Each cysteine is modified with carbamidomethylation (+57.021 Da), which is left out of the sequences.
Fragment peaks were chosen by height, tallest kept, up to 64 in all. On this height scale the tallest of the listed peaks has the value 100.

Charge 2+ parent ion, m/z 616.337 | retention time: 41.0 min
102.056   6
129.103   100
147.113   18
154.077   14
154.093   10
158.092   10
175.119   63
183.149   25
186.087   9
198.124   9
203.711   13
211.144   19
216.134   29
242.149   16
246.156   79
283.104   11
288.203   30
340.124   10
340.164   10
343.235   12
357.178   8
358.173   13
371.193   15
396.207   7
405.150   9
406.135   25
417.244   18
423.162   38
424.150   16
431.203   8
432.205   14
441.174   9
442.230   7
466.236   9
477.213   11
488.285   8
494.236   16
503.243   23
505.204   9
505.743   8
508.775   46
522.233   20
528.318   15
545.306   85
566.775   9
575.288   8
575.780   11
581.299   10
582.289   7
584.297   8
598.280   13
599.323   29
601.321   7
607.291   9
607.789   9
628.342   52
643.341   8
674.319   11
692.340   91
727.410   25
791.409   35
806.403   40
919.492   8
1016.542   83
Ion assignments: 147.113 = y1 +K; 343.235 = y3 +PV; 528.318 = y6 +GGA; 643.341 = y7 +D; 806.403 = y8 +Y; 919.492 = y9 +I; 1016.542 = y10 +P; 508.775 = y10 2+; 216.134 = b2 +SK; 129.103 = y1-H2O; 198.124 = b2-H2O
Matches: {"SKPIYDGGAPVK": "99%"}
Mods: none
Calculated monoisotopic mass: 1230.6608 Da
Protein: Titin (TTN, Q8WZ42)
Precursor neutral mass: 1230.659 Da
Cleavage: one end was not made by the enzyme
Order taken from the database: S1-K2, G7-A9, P10-V11

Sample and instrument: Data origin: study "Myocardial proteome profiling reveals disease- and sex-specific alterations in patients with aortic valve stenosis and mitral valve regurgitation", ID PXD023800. This sample is of Homo sapiens origin. Left ventricular myocardial biopsies from patients with aortic valve stenosis, mitral valve regurgitation and healthy donor hearts were profiled by label-free proteomics to find disease- and sex-specific protein changes. Individual samples were measured on an Orbitrap Fusion, and a pooled reference peptide mix from all groups was measured on a Q Exactive HF-X. Sample details: run type: pooled QC; method: Q Exactive HF-X, label-free data-dependent acquisition, unfractionated. Peptides were produced with trypsin as the protease. The peptide ions were fragmented by HCD.